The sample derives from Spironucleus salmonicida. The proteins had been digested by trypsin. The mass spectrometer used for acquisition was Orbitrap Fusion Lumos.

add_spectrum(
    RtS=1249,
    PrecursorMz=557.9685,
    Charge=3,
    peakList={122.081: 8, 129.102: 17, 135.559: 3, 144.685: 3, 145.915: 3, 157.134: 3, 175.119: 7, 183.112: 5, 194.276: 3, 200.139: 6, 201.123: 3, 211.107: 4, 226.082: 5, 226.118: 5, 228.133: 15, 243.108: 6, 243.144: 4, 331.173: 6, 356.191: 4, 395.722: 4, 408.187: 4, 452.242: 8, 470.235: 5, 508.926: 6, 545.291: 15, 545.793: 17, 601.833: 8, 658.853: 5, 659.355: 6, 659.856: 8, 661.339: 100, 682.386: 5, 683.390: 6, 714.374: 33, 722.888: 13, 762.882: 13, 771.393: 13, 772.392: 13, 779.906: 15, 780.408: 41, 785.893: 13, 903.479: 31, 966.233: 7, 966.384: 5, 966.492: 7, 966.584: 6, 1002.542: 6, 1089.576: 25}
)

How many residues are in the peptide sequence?
14 residues in total.

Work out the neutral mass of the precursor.
1670.884 Da, i.e. (m/z − 1.00728) × 3.

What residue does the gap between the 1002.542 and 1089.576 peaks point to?
Observed 87.034, residue mass 87.032, matched to serine (S).

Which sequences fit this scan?
INQNLSVNKPFNQR, confident

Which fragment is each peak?
175.119 → y1
183.112 → int. LS-H2O
200.139 → a2
201.123 → int. LS
211.107 → b2-NH3
228.133 → b2
243.108 → int. NQ
243.144 → int. NK
331.173 → y5 2+
356.191 → b3
452.242 → y7 2+
470.235 → b4
545.291 → y9 2+
545.793 → y9 2+ isotope
601.833 → y10 2+
658.853 → y11 2+
659.355 → y11 2+ isotope
659.856 → y11 2+ 2nd isotope
661.339 → y5
714.374 → y12-NH3 2+
722.888 → y12 2+
771.393 → y13-NH3 2+
779.906 → y13 2+
903.479 → y7
1002.542 → y8
1089.576 → y9

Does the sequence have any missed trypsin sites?
No site was missed.

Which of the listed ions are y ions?
y1, y5, y7, y8, y9, y10, y11, y12 and y13.

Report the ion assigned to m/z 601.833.
The annotation at m/z 601.833 is y10 2+, which stands for the last 10 residues (LSVNKPFNQR), charge 2+.